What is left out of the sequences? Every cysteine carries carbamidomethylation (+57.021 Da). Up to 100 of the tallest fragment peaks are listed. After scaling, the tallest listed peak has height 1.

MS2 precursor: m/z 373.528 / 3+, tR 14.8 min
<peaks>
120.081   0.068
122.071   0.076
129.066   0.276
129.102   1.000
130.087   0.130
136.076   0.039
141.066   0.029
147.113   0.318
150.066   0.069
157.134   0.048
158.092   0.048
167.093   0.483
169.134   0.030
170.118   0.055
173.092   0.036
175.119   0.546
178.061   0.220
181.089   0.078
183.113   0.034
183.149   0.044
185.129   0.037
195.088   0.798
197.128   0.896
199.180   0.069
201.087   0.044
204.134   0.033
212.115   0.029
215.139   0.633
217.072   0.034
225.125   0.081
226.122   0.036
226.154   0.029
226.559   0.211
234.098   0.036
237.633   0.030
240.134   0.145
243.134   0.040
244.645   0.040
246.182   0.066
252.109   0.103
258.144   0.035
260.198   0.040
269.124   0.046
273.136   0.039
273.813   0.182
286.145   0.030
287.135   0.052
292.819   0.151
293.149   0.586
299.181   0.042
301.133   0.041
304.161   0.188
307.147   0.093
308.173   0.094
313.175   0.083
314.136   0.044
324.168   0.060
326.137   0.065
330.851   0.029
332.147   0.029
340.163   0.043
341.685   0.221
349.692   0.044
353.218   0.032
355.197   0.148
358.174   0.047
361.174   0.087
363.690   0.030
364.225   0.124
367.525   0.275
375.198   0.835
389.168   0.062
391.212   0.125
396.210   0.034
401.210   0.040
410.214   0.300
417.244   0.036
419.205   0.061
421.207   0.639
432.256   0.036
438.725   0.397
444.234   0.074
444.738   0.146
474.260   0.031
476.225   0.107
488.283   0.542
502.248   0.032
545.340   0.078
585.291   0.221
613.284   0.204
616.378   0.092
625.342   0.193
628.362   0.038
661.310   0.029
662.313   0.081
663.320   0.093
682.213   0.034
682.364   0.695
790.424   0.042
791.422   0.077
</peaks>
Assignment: EIGHGHLAER, firm, 99%
Mods: none | Molecular formula: C47H75N17O15 | Monoisotopic mass: 1117.5629 Da | Intensity explained: 41% | Bond coverage: 8 of 9 | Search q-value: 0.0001 | From protein: Polyribonucleotide nucleotidyltransferase (pnp, H9U9Z9) | Order not fixed by the main ion series: E1-I2
Peak labels: 175.12 [y1 +R], 304.16 [y2 +E], 375.20 [y3 +A], 488.28 [y4 +L], 244.65 [y4^2], 625.34 [y5 +H], 313.18 [y5^2], 682.36 [y6 +G], 341.69 [y6^2], 410.21 [y7^2 +H], 273.81 [y7^3], 438.73 [y8^2 +G], 292.82 [y8^3], 243.13 [b2 +EI], 158.09 [y1-NH3], 287.14 [y2-NH3], 358.17 [y3-NH3], 401.21 [y7-H2O^2], 225.13 [b2-H2O], 419.21 [b4-H2O], 476.23 [b5-H2O], 613.28 [b6-H2O], 307.15 [b6-H2O^2], 363.69 [b7-H2O^2], 215.14 [a2], 367.53 [prec-H2O^3], 252.11 [internal GHG], 308.17 [internal IGH], 332.15 [internal HGH], 389.17 [internal GHGH]

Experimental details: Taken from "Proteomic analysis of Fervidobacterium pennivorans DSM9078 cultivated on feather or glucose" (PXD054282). This one is from Fervidobacterium pennivorans DSM 9078. Conditions of this sample: strain: DSM 9078; genome: CP003260. Digestion of the proteins employed trypsin. MS/MS acquired on Orbitrap Exploris 480.